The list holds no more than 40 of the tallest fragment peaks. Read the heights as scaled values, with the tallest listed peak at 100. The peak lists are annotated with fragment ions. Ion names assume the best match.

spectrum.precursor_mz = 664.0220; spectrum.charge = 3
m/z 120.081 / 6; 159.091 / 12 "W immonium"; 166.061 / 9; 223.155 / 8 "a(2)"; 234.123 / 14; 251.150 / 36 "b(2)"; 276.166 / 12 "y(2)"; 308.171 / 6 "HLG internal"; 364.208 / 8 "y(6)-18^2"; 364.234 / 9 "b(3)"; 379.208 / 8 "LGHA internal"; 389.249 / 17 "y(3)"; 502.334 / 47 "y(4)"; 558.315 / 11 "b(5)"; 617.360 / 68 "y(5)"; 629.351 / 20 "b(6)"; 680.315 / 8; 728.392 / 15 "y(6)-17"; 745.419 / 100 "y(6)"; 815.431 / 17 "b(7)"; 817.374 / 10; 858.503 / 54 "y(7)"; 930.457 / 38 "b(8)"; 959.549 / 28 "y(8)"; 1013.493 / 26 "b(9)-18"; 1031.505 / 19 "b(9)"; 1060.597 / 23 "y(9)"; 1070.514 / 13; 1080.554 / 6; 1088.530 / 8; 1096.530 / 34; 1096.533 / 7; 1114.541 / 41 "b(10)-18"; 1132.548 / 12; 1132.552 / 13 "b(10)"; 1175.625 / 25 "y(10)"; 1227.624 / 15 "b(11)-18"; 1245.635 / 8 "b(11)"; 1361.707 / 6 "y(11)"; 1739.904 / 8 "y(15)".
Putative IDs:
1. LHLGHAWDTTLQDIITR: firm
Theoretical neutral mass: 1989.0432 Da
Error: +0.5 ppm
Intensity explained: 85%
Bonds covered: 13 of 16
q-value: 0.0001
Organism: Staphylococcus aureus
Observed mass: 1989.044 Da

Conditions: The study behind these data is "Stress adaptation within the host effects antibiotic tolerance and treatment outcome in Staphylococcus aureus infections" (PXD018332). Biological source: Staphylococcus aureus. Experimental condition: extract: insoluble protein fraction, trypsin digest. Digestion enzyme: trypsin. MS/MS acquired on Q Exactive.